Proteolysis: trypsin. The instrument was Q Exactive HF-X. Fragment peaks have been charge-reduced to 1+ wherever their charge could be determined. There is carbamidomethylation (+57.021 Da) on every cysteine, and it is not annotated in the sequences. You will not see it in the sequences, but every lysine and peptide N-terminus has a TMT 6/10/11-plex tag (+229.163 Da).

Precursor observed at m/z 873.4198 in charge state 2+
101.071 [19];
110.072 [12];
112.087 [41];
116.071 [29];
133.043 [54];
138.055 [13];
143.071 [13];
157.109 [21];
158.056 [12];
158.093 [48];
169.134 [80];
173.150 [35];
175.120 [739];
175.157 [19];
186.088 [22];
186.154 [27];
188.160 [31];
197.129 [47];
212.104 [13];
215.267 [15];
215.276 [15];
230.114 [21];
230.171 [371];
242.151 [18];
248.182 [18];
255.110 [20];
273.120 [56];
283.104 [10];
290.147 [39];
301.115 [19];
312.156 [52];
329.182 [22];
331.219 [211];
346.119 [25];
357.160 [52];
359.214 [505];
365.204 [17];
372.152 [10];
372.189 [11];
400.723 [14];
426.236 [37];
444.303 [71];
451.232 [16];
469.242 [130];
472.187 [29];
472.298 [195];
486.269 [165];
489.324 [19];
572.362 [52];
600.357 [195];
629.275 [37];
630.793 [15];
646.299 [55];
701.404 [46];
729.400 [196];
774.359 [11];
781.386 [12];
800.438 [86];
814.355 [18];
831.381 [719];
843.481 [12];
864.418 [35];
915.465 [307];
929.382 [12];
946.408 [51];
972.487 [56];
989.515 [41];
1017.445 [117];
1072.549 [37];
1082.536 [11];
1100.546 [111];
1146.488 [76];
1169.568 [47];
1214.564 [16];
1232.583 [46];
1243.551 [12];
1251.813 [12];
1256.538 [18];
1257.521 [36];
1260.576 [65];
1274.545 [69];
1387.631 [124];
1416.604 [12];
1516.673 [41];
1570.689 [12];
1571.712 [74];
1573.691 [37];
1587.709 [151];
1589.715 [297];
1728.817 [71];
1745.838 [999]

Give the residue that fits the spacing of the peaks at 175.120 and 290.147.
Taking the difference yields 115.027, in agreement with aspartate (D), residue mass 115.027.

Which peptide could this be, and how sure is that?
1. ELQEADGQCPVDR (99%)

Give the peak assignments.
Imm-Q = 101.071 | Imm-R-NH3 = 112.087 | Imm-C(cam) = 133.043 | y1-H2O = 157.109 | y1-NH3 = 158.093 | internal PV-CO = 169.134 | y1 = 175.120 | internal GQ = 186.088 | internal PV = 197.129 | whole tag = 230.171 | internal LQ = 242.151 | y2-NH3 = 273.120 | y2 = 290.147 | internal DGQ = 301.115 | internal PVD = 312.156 | a1 = 331.219 | internal GQC = 346.119 | internal CPV = 357.160 | b1 = 359.214 | internal ADGQ = 372.152 | y3-NH3 = 372.189 | a2 = 444.303 | y4-NH3 = 469.242 | internal CPVD = 472.187 | b2 = 472.298 | y4 = 486.269 | a3 = 572.362 | b3 = 600.357 | y5-NH3 = 629.275 | y5 = 646.299 | a4 = 701.404 | b4 = 729.400 | y6 = 774.359 | b5 = 800.438 | y7-NH3 = 814.355 | y7 = 831.381 | precursor-H2O(2+) = 864.418 | b6 = 915.465 | y8-NH3 = 929.382 | y8 = 946.408 | b7 = 972.487 | y9 = 1017.445 | a8 = 1072.549 | b8-H2O = 1082.536 | b8 = 1100.546 | y10 = 1146.488 | a9 = 1232.583 | b9-NH3 = 1243.551 | y11-H2O = 1256.538 | y11-NH3 = 1257.521 | b9 = 1260.576 | y11 = 1274.545 | y12 = 1387.631 | b12 = 1571.712 | precursor = 1745.838